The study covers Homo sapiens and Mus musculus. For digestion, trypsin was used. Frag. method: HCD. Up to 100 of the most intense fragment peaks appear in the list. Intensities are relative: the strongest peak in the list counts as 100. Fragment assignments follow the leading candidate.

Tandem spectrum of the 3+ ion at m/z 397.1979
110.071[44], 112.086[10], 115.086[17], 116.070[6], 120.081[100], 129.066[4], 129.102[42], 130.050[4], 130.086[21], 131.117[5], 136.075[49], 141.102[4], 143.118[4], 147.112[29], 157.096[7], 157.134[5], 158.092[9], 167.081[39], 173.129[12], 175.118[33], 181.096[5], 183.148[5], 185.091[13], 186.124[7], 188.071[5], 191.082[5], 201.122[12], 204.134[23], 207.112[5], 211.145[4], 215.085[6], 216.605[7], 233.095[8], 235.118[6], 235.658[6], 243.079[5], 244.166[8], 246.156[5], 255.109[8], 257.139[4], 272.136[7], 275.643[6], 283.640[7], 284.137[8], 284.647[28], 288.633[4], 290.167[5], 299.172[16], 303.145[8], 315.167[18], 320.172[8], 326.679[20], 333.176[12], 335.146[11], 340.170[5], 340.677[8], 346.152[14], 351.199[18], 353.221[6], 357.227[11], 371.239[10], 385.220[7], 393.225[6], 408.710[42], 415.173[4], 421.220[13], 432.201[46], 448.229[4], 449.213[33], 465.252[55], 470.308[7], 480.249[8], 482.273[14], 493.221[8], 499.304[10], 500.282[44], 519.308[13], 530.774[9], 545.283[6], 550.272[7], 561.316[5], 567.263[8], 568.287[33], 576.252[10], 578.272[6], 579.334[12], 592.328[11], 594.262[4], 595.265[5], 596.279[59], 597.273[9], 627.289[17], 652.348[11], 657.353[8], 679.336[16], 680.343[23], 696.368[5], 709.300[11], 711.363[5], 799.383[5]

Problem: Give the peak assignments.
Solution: imm. R-NH3 (112.086); y1-NH3 (158.092); y1 (175.118); y4++ (216.605); a2 (233.095); b2-H2O (243.079); y3 (335.146); y6++ (351.199); y7++ (408.710); y4-NH3 (415.173); y4 (432.201); y8++ (465.252); y9++ (530.774); y5 (545.283); b5-H2O (627.289); y7-NH3 (799.383)

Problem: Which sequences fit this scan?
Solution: EMIDRIPCGR (prob. 99%)

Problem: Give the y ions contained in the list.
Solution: y1, y3, y4, y5, y6, y7, y8 and y9.

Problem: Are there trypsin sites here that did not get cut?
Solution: Yes, 1; the enzyme did not cut after R5.